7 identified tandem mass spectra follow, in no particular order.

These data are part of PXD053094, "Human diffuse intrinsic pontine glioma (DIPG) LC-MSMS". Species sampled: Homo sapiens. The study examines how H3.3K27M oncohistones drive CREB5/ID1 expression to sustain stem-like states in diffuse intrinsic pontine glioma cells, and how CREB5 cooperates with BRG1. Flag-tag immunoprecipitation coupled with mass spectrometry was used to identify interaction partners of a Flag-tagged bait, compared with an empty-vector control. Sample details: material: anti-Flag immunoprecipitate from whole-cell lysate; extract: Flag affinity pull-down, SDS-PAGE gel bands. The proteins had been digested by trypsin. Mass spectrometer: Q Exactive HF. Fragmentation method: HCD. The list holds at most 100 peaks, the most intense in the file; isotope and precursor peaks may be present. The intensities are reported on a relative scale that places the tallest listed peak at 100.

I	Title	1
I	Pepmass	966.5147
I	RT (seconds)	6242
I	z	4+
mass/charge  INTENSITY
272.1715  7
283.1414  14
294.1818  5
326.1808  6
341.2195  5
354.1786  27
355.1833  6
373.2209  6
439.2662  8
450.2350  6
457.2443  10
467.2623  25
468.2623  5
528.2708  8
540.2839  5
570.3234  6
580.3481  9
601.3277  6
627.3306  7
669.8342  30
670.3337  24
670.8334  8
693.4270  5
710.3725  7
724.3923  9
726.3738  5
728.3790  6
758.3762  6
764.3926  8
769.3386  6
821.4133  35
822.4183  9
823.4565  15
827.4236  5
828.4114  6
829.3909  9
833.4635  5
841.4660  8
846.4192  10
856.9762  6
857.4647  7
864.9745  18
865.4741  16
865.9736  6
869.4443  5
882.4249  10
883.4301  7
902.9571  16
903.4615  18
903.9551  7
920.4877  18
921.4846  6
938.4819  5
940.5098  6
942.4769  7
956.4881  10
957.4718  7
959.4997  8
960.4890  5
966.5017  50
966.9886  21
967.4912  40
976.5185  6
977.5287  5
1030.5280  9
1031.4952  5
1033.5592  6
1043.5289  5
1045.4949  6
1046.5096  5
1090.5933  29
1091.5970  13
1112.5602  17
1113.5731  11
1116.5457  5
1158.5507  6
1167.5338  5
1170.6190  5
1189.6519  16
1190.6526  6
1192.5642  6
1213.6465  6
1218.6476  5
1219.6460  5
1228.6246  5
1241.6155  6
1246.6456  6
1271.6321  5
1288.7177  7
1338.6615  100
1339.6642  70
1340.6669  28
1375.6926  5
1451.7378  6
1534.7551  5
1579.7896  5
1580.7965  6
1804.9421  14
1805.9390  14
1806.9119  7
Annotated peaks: 283.14 internal PQG | 294.18 y2 | 354.18 internal PQGA | 355.18 internal PQGA isotope | 457.24 y3 | 467.26 internal PQGAI | 468.26 internal PQGAI isotope | 528.27 y8^2 | 570.32 y4 | 669.83 y11^2 | 670.33 y11^2 isotope | 670.83 y11^2 2nd isotope | 726.37 y12^2 | 827.42 y6 | 828.41 b9-H2O | 829.39 b9-NH3 | 846.42 b9 | 902.96 y16^2 | 903.46 y16^2 isotope | 903.96 y16^2 2nd isotope | 938.48 y7-H2O | 942.48 b10-NH3 | 956.49 y7 | 959.50 b10 | 1112.56 y9 | 1113.57 y9 isotope | 1116.55 b12-NH3 | 1218.65 a13 | 1219.65 a13 isotope | 1228.62 b13-H2O | 1241.62 y10 | 1246.65 b13 | 1338.66 y11 | 1339.66 y11 isotope | 1340.67 y11 2nd isotope | 1375.69 b14 | 1451.74 y12 | 1579.79 y14 | 1580.80 y14 isotope | 1804.94 y16 | 1805.94 y16 isotope
Proposed peptide: GIFNSNGGVLSSIETGVSIIIPQGAIPEGVEQEIYFK, 99%
Matched intensity: 50%
From protein: Tight junction protein 1 (TJP1, Q07157)

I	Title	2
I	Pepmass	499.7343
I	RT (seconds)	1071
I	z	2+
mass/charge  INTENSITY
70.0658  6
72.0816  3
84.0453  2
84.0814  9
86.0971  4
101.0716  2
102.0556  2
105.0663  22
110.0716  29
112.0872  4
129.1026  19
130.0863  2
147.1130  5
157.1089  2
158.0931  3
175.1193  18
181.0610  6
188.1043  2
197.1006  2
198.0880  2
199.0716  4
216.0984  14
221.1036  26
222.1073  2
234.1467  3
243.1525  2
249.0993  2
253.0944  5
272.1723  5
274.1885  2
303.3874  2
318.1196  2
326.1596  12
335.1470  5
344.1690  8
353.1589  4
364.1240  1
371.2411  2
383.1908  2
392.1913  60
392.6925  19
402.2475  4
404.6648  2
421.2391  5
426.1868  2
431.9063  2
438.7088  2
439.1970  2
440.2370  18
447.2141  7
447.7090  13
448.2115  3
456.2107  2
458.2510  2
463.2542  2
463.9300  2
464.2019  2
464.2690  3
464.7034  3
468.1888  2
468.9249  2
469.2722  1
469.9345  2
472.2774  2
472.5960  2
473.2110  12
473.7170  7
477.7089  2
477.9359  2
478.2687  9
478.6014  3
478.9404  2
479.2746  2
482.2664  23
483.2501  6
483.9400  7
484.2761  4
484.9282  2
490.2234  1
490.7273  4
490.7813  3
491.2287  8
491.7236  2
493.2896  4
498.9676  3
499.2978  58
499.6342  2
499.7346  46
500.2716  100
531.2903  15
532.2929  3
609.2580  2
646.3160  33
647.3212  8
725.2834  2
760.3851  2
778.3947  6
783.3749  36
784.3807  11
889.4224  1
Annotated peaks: 72.08 immonium V | 84.05 immonium E-H2O | 101.07 immonium Q | 102.06 immonium E | 110.07 immonium H | 112.09 immonium R-NH3 | 157.11 y1-H2O | 158.09 y1-NH3 | 175.12 y1 | 188.10 a2 | 198.09 b2-H2O | 199.07 b2-NH3 | 216.10 b2 | 253.09 internal HD | 274.19 y2 | 335.15 b3-H2O | 353.16 b3 | 383.19 y6-H2O^2 | 392.19 y6^2 | 392.69 y6^2 isotope | 402.25 y3 | 447.21 y7-H2O^2 | 447.71 y7-NH3^2 | 448.21 y7-NH3^2 isotope | 468.19 b4 | 490.73 prec-H2O^2 | 491.23 prec-NH3^2 | 499.73 prec^2 | 531.29 y4 | 532.29 y4 isotope | 646.32 y5 | 647.32 y5 isotope | 725.28 b6 | 783.37 y6 | 784.38 y6 isotope
Proposed peptide: SQHDEQVR, 99%
Matched intensity: 45%
From protein: Lamin-B2 (LMNB2, Q03252)

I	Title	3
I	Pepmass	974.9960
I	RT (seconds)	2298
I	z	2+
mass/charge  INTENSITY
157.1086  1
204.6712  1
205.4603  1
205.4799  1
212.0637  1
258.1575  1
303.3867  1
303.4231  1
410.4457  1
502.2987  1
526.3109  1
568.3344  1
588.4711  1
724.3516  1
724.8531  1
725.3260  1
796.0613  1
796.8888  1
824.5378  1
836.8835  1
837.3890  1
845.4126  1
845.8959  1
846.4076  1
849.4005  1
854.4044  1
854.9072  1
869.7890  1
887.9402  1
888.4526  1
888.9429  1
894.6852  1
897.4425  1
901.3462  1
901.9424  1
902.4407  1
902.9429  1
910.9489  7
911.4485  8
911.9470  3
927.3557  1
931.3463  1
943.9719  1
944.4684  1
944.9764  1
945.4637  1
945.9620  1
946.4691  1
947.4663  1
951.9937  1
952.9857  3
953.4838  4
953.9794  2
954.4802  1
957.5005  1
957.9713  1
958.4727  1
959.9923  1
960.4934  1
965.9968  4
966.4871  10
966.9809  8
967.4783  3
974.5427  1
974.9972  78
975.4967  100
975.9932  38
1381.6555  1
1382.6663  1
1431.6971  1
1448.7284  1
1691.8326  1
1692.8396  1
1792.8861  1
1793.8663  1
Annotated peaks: 258.16 b2 | 502.30 y4 | 568.33 b5 | 724.35 b13^2 | 724.85 b13^2 isotope | 836.88 b15-NH3^2 | 837.39 b15-NH3^2 isotope | 845.41 b15^2 | 887.94 y16-H2O^2 | 901.94 b16^2 | 902.44 b16^2 isotope | 902.94 b16^2 2nd isotope | 966.00 prec-H2O^2 | 966.49 prec-NH3^2 | 966.98 prec-NH3^2 isotope | 967.48 prec-NH3^2 2nd isotope | 975.00 prec^2 | 975.50 prec^2 isotope | 975.99 prec^2 2nd isotope | 1381.66 y12 | 1382.67 y12 isotope | 1691.83 y15 | 1692.84 y15 isotope | 1792.89 y16
Proposed peptide: RTPGRPTSSQSYEQNIK, 90%
Matched intensity: 85%
From protein: Eukaryotic translation initiation factor 4E type 2 (EIF4E2, O60573)

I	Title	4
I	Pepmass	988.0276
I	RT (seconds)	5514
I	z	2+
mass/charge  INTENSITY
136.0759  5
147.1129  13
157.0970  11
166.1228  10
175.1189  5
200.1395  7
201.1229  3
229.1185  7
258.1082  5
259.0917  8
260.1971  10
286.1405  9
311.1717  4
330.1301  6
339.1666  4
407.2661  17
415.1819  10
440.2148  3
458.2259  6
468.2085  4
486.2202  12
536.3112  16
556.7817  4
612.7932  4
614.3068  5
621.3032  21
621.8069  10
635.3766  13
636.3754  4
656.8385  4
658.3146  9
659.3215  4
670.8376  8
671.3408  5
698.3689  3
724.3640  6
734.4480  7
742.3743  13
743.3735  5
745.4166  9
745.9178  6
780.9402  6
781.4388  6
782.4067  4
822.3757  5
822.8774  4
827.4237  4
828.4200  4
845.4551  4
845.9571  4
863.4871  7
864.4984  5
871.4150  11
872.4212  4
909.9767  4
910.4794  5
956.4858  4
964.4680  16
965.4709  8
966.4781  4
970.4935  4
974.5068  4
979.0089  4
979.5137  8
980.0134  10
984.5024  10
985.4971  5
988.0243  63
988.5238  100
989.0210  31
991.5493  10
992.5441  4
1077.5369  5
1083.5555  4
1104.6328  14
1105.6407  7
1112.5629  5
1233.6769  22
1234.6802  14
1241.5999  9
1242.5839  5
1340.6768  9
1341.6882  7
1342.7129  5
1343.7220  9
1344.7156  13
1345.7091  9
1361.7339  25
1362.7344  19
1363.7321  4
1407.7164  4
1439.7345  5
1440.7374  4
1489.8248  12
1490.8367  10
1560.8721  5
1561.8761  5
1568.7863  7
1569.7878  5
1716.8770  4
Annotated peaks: 147.11 y1 | 157.10 b2 | 200.14 internal AK | 201.12 internal VE-CO | 229.12 internal VE | 258.11 internal QE | 259.09 internal EE | 260.20 y2 | 286.14 b3 | 330.13 internal EEA | 407.27 y3 | 415.18 b4 | 458.23 a5 | 468.21 b5-H2O | 486.22 b5 | 536.31 y4 | 556.78 b10^2 | 612.79 b11-NH3^2 | 614.31 b6 | 621.30 b11^2 | 621.81 b11^2 isotope | 635.38 y5 | 636.38 y5 isotope | 670.84 b12^2 | 671.34 b12^2 isotope | 724.36 b7-H2O | 734.45 y6 | 742.37 b7 | 743.37 b7 isotope | 745.42 y12^2 | 745.92 y12^2 isotope | 780.94 y13^2 | 781.44 y13^2 isotope | 845.46 y14^2 | 845.96 y14^2 isotope | 863.49 y7 | 864.50 y7 isotope | 871.42 b8 | 872.42 b8 isotope | 909.98 y15^2 | 910.48 y15^2 isotope | 974.51 y8-NH3 | 979.01 prec-H2O^2 | 979.51 prec-NH3^2 | 980.01 prec-NH3^2 isotope | 984.50 b9 | 985.50 b9 isotope | 988.02 prec^2 | 988.52 prec^2 isotope | 989.02 prec^2 2nd isotope | 991.55 y8 | 992.54 y8 isotope | 1104.63 y9 | 1105.64 y9 isotope | 1112.56 b10 | 1233.68 y10 | 1234.68 y10 isotope | 1241.60 b11 | 1340.68 b12 | 1341.69 b12 isotope | 1343.72 y11-H2O | 1344.72 y11-NH3 | 1345.71 y11-NH3 isotope | 1361.73 y11 | 1362.73 y11 isotope | 1363.73 y11 2nd isotope | 1439.73 b13 | 1440.74 b13 isotope | 1489.82 y12 | 1490.84 y12 isotope | 1560.87 y13 | 1561.88 y13 isotope | 1568.79 b14 | 1569.79 b14 isotope
Proposed peptide: GVEEAKQELQEVVEFLK, 99%
Matched intensity: 85%
From protein: ATP-dependent zinc metalloprotease YME1L1 (YME1L1, Q96TA2)

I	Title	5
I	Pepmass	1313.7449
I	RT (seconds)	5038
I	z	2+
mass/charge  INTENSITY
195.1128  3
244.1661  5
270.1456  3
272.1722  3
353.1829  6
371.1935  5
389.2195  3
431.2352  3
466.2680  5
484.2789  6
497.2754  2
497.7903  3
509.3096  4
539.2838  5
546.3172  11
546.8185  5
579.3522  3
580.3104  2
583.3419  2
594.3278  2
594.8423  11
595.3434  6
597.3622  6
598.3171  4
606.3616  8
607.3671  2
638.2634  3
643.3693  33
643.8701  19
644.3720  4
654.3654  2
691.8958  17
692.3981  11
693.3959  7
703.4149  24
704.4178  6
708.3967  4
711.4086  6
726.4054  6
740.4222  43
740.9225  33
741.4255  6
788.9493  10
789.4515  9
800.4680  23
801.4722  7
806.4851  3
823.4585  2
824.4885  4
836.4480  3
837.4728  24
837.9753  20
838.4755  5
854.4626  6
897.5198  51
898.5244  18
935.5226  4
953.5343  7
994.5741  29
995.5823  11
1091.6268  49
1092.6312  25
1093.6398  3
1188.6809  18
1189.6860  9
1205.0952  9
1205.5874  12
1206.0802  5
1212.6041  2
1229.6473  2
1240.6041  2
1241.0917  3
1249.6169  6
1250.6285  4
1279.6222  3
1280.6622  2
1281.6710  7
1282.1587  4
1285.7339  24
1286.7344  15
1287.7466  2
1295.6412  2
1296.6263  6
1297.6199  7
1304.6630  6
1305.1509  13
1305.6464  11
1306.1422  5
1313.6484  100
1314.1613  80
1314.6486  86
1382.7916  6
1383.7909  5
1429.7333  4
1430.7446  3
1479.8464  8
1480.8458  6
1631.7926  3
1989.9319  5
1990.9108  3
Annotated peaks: 195.11 internal PP | 244.17 y2 | 270.15 internal PTA | 371.19 internal PTAT | 389.22 internal PPPP | 484.28 internal PTATI | 497.28 b6 | 509.31 y5 | 580.31 b7-H2O | 597.36 internal PTATII | 598.32 b7 | 606.36 y6 | 607.37 y6 isotope | 643.37 y13^2 | 643.87 y13^2 isotope | 644.37 y13^2 2nd isotope | 691.90 y14^2 | 692.40 y14^2 isotope | 703.41 y7 | 704.42 y7 isotope | 711.41 b8 | 740.42 y15^2 | 740.92 y15^2 isotope | 741.43 y15^2 2nd isotope | 788.95 y16^2 | 789.45 y16^2 isotope | 800.47 y8 | 801.47 y8 isotope | 806.49 b9-H2O | 824.49 b9 | 837.47 y17^2 | 837.98 y17^2 isotope | 838.48 y17^2 2nd isotope | 897.52 y9 | 898.52 y9 isotope | 935.52 b10-H2O | 953.53 b10 | 994.57 y10 | 995.58 y10 isotope | 1091.63 y11 | 1092.63 y11 isotope | 1093.64 y11 2nd isotope | 1188.68 y12 | 1189.69 y12 isotope | 1285.73 y13 | 1286.73 y13 isotope | 1287.75 y13 2nd isotope | 1382.79 y14 | 1383.79 y14 isotope | 1479.85 y15 | 1480.85 y15 isotope
Proposed peptide: GAVPTATIIEPPPPPPPPPPPPPPAPK, 99%
Matched intensity: 57%
From protein: Formin-binding protein 4 (FNBP4, Q8N3X1)

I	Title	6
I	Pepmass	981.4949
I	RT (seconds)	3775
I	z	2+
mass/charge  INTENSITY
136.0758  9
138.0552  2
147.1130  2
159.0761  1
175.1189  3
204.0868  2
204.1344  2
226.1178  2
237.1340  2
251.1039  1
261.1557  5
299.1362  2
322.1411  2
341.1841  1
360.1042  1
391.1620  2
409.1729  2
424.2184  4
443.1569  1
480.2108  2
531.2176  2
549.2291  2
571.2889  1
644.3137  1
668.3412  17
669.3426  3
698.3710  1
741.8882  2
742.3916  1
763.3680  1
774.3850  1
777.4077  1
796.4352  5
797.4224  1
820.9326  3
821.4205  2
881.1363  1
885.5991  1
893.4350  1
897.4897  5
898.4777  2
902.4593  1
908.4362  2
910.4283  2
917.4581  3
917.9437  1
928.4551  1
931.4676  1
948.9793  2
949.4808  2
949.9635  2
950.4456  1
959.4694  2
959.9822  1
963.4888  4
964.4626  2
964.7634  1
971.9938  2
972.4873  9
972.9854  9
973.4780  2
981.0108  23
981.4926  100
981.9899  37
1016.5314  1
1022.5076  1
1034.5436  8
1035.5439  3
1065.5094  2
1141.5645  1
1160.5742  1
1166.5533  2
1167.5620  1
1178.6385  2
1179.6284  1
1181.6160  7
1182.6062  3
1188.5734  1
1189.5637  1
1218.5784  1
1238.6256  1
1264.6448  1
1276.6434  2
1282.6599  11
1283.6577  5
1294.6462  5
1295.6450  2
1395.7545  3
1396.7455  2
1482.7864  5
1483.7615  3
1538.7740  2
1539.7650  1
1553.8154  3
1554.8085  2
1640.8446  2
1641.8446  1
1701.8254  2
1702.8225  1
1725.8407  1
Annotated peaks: 136.08 immonium Y | 147.11 y1 | 159.08 b2 | 204.13 y2 | 251.10 internal YS | 261.16 y3 | 322.14 b3 | 391.16 b4-H2O | 409.17 b4 | 424.22 y4 | 480.21 b5 | 549.23 b6-H2O | 571.29 y5 | 668.34 y6 | 669.34 y6 isotope | 698.37 y12^2 | 741.89 y13^2 | 742.39 y13^2 isotope | 763.37 b8-H2O | 777.41 y14^2 | 796.44 y7 | 820.93 y15^2 | 893.44 y16-H2O^2 | 897.49 y8 | 902.46 y16^2 | 908.44 b17^2 | 910.43 b9-H2O | 928.46 b9 | 972.49 prec-H2O^2 | 972.99 prec-H2O^2 isotope | 981.49 prec^2 | 981.99 prec^2 isotope | 1016.53 y9-H2O | 1034.54 y9 | 1035.54 y9 isotope | 1065.51 b10 | 1166.55 b11 | 1167.56 b11 isotope | 1181.62 y10 | 1264.64 y11-H2O | 1276.64 b12-H2O | 1282.66 y11 | 1283.66 y11 isotope | 1294.65 b12 | 1295.65 b12 isotope | 1395.75 y12 | 1482.79 y13 | 1538.77 b14 | 1539.77 b14 isotope | 1553.82 y14 | 1554.81 y14 isotope | 1640.84 y15 | 1641.84 y15 isotope | 1701.83 b15 | 1702.82 b15 isotope
Proposed peptide: TGYSASITFHTKPFYGGK, 99%
Matched intensity: 76%
From protein: Oxysterol-binding protein-related protein 11 (OSBPL11, Q9BXB4)

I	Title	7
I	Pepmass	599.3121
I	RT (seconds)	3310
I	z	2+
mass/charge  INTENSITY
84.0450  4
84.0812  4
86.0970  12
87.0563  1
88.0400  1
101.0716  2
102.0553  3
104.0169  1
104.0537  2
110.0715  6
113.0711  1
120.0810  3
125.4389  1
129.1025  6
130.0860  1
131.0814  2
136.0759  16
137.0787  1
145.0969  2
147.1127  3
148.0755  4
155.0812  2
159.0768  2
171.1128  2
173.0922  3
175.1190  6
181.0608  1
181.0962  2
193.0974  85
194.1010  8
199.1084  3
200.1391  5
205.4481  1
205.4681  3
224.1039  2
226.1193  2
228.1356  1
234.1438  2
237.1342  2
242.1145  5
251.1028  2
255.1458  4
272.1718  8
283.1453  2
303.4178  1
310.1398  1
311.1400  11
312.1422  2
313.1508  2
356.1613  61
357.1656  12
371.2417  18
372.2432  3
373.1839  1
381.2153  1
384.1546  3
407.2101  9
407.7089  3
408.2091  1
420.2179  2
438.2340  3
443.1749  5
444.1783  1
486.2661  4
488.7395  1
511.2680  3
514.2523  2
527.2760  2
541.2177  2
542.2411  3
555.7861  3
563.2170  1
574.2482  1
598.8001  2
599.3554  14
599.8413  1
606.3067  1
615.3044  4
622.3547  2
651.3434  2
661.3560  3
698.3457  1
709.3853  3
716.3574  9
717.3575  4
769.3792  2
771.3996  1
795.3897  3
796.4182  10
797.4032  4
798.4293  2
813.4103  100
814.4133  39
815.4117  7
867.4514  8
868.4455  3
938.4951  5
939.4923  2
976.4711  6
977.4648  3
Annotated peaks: 84.08 immonium K-NH3 | 86.10 immonium L/I | 120.08 immonium F | 129.10 y1-H2O | 130.09 y1-NH3 | 131.08 a2 | 147.11 y1 | 159.08 b2 | 234.14 y2 | 242.11 b3-H2O | 313.15 b4-H2O | 381.22 y3 | 420.22 y4-H2O | 438.23 y4 | 511.27 y11-H2O^2 | 622.35 y6 | 709.39 y7 | 796.42 y8 | 867.45 y9 | 938.50 y10 | 939.49 y10 isotope
Proposed peptide: ASTAASSALGFSK, 90%
Matched intensity: 13%
From protein: Histone-lysine N-methyltransferase NSD2 (NSD2, O96028)